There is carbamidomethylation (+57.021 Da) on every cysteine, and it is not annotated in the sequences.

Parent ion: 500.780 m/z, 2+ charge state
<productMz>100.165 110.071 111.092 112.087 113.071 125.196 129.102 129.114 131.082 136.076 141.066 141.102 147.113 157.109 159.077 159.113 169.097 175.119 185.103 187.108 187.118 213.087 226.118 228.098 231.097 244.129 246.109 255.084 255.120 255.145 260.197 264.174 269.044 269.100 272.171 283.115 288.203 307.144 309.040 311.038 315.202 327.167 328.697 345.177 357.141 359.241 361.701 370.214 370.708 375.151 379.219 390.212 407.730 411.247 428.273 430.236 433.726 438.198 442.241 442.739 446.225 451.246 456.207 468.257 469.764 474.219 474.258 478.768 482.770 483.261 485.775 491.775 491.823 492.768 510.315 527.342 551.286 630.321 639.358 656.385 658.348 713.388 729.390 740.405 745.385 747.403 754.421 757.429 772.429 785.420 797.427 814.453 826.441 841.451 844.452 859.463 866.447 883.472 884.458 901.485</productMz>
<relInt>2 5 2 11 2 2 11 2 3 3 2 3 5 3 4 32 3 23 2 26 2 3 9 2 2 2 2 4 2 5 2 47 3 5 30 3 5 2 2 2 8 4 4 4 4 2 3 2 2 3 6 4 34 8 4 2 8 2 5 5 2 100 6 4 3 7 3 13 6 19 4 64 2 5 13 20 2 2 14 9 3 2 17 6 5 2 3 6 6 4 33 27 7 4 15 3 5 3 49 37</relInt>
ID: VSGTEVRPR
Confidence: high, 99%
Formula: C41H73N15O14 | Monoisotopic mass: 999.5461 Da | Residues the ladder does not order: none
Matched peaks:
175.119,y1 +R
272.171,y2 +P
428.273,y3 +R
527.342,y4 +V
264.174,y4++
656.385,y5 +E
328.697,y5++
757.429,y6 +T
379.219,y6++
814.453,y7 +G
407.730,y7++
901.485,y8 +S
451.246,y8++
187.108,b2 +VS
244.129,b3 +G
345.177,b4 +T
474.219,b5 +E
729.390,b7 +VR
826.441,b8 +P
157.109,y1-H2O
255.145,y2-NH3
411.247,y3-NH3
510.315,y4-NH3
639.358,y5-NH3
740.405,y6-NH3
370.214,y6-H2O++
370.708,y6-NH3++
797.427,y7-NH3
883.472,y8-H2O
884.458,y8-NH3
442.241,y8-H2O++
169.097,b2-H2O
226.118,b3-H2O
327.167,b4-H2O
456.207,b5-H2O
159.113,a2
446.225,a5
491.775,precursor-H2O++
131.082,int(GT-CO)
141.066,int(GT-H2O)
159.077,int(GT)
213.087,int(TE-H2O)
228.098,int(SGT-H2O)
231.097,int(TE)
246.109,int(SGT)
375.151,int(SGTE)
112.087,immonium R-NH3
129.114,immonium R
442.739,y8-H2O++ isotope

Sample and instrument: Protease: trypsin. Instrument: Orbitrap Exploris 480 (fragmentation by HCD).